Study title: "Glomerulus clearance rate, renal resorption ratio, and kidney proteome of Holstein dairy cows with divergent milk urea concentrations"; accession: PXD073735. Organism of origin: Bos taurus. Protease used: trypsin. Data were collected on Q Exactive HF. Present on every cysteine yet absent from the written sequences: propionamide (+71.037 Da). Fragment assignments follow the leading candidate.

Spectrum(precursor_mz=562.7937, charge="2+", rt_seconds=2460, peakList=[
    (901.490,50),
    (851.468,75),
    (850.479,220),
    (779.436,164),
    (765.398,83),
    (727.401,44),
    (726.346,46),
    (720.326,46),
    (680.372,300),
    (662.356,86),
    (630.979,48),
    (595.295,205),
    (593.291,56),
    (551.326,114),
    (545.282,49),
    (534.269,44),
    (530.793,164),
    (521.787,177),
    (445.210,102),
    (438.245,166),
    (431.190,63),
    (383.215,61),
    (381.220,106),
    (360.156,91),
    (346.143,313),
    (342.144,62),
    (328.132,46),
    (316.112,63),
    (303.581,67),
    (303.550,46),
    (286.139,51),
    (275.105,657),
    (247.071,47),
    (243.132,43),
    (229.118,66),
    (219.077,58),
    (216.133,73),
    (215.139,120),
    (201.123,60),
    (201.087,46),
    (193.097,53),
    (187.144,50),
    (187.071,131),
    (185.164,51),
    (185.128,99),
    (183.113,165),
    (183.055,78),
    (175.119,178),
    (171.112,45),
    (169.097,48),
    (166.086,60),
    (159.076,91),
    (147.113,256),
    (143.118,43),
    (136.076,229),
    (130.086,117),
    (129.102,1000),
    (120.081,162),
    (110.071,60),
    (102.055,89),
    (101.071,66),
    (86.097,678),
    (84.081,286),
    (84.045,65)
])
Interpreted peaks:
  147.11 y(1) +K
  381.22 y(3) +PH
  438.25 y(4) +G
  551.33 y(5) +L
  680.37 y(6) +E
  779.44 y(7) +V
  850.48 y(8) +A
  275.11 b(2) +(+27.99)-VM(+15.99)
  346.14 b(3) +A
  445.21 b(4) +V
  129.10 y(1)-H2O
  130.09 y(1)-NH3
  662.36 y(6)-H2O
  328.13 b(3)-H2O
  726.35 b(7)-H2O
  530.79 precursor-CH4SO(2+)
  143.12 internal AV-CO
  171.11 internal AV
  201.12 internal VE-CO
  215.14 internal EL-CO
  219.08 internal M(+15.99)A
  229.12 internal VE
  243.13 internal EL
  84.05 imm E-H2O
  84.08 imm K-NH3
  86.10 imm L/I
  102.06 imm E
  110.07 imm H
Top candidate: (+27.99)-VM(+15.99)AVELGPHK
Confidence: highly likely, 85%
Mods: formylation on the N-terminus and oxidation on M2
Calculated monoisotopic mass: 1123.5696 Da
Matched intensity: 65%
Backbone bonds with an ion: 7 of 9
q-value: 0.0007
Protein's organism: Bos taurus
Neutral mass: 1123.573 Da